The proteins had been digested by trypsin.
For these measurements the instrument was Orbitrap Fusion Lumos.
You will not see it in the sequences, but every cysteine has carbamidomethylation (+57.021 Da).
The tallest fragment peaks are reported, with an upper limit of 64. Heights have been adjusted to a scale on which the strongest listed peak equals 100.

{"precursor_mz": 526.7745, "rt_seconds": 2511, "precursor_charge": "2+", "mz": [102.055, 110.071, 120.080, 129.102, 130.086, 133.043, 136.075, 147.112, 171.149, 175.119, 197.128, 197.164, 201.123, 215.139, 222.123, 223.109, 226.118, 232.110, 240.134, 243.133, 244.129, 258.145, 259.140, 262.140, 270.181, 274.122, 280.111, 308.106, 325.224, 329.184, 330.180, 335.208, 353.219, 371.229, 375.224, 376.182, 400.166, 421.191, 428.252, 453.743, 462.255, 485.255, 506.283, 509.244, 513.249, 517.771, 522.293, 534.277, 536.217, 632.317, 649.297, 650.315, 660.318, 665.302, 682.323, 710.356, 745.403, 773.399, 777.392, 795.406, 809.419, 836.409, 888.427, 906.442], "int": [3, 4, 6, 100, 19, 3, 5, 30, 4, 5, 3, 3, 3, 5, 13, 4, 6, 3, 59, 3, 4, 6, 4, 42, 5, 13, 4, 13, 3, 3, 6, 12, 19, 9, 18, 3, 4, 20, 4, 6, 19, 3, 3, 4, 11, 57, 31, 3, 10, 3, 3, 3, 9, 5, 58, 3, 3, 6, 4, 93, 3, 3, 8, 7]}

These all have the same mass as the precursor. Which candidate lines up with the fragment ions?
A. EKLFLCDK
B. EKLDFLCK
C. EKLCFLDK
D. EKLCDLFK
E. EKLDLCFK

Final answer: C, EKLCFLDK. Matched b and y ions stand at 8 for A, 7 for B, 10 for C, 8 for D and 7 for E.

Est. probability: 0.99
Labelled peaks: y1-H2O = 129.102, y6 = 795.406, b2-H2O = 240.134, y5 = 682.323, precursor-H2O++ = 517.771, y2 = 262.140, y4 = 522.293, y1 = 147.112, LCF internal = 421.191, y1-NH3 = 130.086, y7++ = 462.255, b3-H2O = 353.219, y3 = 375.224, LC internal = 274.122, CF internal = 308.106, b4-H2O = 513.249, CFLD internal = 536.217, b3 = 371.229, b5-H2O = 660.318, b7-H2O = 888.427, b7 = 906.442, F immonium = 120.080, b6-H2O = 773.399, b2 = 258.145, y7-NH3++ = 453.743, y5-NH3 = 665.302, y2-H2O = 244.129, y6-H2O = 777.392, CF-CO internal = 280.111, a1 = 102.055, LCFL internal = 534.277, C(cam) immonium = 133.043